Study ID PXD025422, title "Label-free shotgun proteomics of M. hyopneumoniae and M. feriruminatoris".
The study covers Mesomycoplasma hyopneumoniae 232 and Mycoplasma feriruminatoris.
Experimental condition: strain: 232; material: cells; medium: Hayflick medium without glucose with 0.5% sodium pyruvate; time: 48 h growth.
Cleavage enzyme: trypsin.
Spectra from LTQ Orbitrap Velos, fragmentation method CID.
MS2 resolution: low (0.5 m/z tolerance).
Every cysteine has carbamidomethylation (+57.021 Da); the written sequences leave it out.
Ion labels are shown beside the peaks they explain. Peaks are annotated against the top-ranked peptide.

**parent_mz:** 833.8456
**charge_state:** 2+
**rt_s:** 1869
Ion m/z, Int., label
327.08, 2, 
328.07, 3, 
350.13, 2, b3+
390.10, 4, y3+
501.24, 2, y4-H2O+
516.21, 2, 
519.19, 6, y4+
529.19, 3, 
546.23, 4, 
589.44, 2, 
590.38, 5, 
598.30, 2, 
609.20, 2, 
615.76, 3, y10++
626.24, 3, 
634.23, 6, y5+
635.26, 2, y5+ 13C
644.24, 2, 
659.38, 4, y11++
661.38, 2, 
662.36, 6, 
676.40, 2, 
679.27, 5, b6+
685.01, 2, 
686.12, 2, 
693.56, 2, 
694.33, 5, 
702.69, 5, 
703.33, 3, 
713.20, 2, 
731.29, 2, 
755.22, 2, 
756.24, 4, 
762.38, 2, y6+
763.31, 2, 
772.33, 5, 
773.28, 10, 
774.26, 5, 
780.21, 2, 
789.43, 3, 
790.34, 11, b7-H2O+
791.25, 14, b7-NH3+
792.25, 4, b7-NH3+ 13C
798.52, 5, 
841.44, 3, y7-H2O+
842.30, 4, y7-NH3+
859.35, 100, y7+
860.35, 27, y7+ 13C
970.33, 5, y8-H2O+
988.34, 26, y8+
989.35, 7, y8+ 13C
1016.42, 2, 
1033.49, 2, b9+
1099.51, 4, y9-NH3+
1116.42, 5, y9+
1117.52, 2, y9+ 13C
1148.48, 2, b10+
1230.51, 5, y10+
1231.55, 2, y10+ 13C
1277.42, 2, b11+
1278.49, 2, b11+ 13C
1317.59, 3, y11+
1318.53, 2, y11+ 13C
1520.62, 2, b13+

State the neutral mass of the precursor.
1665.677 Da, found by subtracting 1.00728 from the m/z and multiplying the difference by 2.

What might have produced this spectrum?
DFSSNQEPQDENEK (near certain)

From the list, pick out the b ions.
b3, b6, b9, b10, b11 and b13.

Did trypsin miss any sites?
Missed cleavages: none.

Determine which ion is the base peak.
The peak at m/z 859.35 is y7+: the last 7 residues (PQDENEK), charge 1+.